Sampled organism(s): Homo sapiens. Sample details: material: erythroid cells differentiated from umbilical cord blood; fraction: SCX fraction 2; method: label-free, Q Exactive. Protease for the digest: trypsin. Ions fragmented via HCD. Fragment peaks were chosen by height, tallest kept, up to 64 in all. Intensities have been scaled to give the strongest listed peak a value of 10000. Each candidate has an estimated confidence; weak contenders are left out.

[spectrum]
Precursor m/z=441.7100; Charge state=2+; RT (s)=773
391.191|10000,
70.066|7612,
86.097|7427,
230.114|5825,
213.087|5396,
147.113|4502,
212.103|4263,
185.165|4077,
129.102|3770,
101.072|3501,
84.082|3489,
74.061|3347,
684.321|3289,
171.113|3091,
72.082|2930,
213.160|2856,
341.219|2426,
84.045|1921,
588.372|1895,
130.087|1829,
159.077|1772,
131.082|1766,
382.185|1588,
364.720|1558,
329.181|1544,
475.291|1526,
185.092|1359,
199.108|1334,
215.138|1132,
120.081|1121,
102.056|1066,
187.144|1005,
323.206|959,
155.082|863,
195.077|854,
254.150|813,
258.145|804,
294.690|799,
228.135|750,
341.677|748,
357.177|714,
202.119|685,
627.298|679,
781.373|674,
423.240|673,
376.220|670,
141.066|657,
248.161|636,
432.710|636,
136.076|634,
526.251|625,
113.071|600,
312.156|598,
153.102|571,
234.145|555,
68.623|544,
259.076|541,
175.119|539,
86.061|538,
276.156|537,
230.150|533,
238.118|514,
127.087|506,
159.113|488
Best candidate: TPGTSYEK
P(correct): 90%
Calculated mass: 881.4131 Da
Precursor error: -8.6 ppm
Backbone bonds with an ion: 6 of 7
Protein: WD repeat-containing protein 76 (WDR76, Q9H967)
Residues: 435-442
Precursor neutral mass: 881.405 Da
Peak assignments:
y1	147.11
y2	276.16
y4	526.25
y5	627.30
y6	684.32
y7	781.37
y7(2+)	391.19
b2	199.11
b4	357.18
y1-H2O	129.10
y1-NH3	130.09
y2-H2O	258.15
y7-H2O(2+)	382.19
b3-H2O	238.12
a1	74.06
a2	171.11
a3	228.14
a4	329.18
p-H2O(2+)	432.71
P immonium	70.07
E-H2O immonium	84.05
K-NH3 immonium	84.08
E immonium	102.06
Y immonium	136.08